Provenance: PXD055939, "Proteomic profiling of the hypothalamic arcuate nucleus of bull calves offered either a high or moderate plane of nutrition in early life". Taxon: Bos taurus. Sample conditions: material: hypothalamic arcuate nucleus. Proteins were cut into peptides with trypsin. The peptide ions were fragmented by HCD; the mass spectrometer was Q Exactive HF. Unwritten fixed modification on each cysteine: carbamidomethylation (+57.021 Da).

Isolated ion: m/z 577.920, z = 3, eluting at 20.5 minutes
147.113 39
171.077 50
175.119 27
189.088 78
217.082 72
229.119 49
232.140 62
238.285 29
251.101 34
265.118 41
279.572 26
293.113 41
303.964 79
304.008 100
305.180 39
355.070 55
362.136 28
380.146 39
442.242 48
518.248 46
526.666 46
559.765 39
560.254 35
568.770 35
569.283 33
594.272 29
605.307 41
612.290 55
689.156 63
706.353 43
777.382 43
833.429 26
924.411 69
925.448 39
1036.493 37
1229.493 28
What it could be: {"TDYESTGSNATYHGTK": 0.99}
Modified residues: none; Formula: C72H106N20O30; Matched intensity: 44%; Cleavages seen: 10 of 15; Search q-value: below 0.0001; Residues the ladder does not order: T1-D2, G7-A10, G14-T15
Peak labels: 147.113 y1; 305.180 y3; 442.242 y4; 605.307 y5; 706.353 y6; 518.248 y10 2+; 568.770 y11 2+; 612.290 y12 2+; 217.082 b2; 380.146 b3; 559.765 y11-H2O 2+; 560.254 y11-NH3 2+; 362.136 b3-H2O; 189.088 a2; 265.118 int(TY); 293.113 int(YE)